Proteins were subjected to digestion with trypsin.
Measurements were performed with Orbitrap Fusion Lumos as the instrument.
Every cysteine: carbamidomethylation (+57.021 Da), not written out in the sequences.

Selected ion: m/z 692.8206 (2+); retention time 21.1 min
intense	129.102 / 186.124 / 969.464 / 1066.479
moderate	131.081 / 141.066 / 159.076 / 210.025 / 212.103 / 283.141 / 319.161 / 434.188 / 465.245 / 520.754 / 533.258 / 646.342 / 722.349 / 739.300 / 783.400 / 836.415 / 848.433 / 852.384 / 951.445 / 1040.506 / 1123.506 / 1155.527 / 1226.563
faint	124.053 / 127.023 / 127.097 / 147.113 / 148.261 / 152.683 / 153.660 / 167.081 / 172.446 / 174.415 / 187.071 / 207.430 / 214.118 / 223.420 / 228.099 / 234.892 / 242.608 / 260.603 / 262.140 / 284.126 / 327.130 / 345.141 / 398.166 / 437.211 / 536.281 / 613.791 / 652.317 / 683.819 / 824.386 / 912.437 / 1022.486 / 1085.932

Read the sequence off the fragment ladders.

For precursor m/z 692.8206 and charge 2+: neutral mass 1383.627 Da.

y ions in order from the C-terminus, measured from water plus a proton (19.018):
y2 262.140: +243.122 = a gap (could be D + K, or R + S, in either order)
y3 319.161: +57.021 = G
y4 434.188: +115.027 = D
y5 533.258: +99.070 = V
y6 646.342: +113.084 = L/I
y7 783.400: +137.058 = H
y8 912.437: +129.037 = E
y9 969.464: +57.027 = G
y10 1040.506: +71.042 = A
y11 1155.527: +115.021 = D
y12 1226.563: +71.036 = A
From the end of the y ladder to the whole peptide (MH+): 158.07 = a gap (could be A + S, or G + T, in either order)

The b series is read from the N-terminus and starts from a proton (1.007):
b2 159.076: +158.069 = a gap (could be A + S, or G + T, in either order)
b 345.141: +186.065 = a gap (could be W, or A + D, or E + G, in either order)
b 739.300: +394.159 = an unresolved gap
b 852.384: +113.084 = L/I
b 951.445: +99.061 = V
b 1066.479: +115.034 = D
b 1123.506: +57.027 = G
Gap from the last b ion to MH+ - H2O: 243.12 = a gap (could be D + K, or G + W, or R + S, in either order)

That gives [158.069 Da]ADAGEHLVDG[243.122 Da]; these steps do not settle the rest. Read L as L or I.

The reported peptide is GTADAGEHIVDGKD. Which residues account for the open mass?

GT weighs 158.069, for the gap of 158.069.
KD weighs 243.122, for the gap of 243.122.
Whole peptide: calculated 1383.627 Da, measured 1383.627.

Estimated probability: 0.99
Annotated peaks:
  131.081 a2
  141.066 b2-H2O
  159.076 b2
  186.124 int GK
  187.071 int AD
  212.103 b3-H2O
  262.140 y2
  319.161 y3
  327.130 b4-H2O
  345.141 b4
  398.166 b5-H2O
  434.188 y4
  437.211 int GEHI
  465.245 int HIVD
  520.754 y10++
  533.258 y5
  613.791 y12++
  646.342 y6
  683.819 precursor-H2O++
  739.300 b8
  783.400 y7
  824.386 a9
  852.384 b9
  912.437 y8
  951.445 b10
  969.464 y9
  1022.486 y10-H2O
  1040.506 y10
  1066.479 b11
  1123.506 b12
  1155.527 y11
  1226.563 y12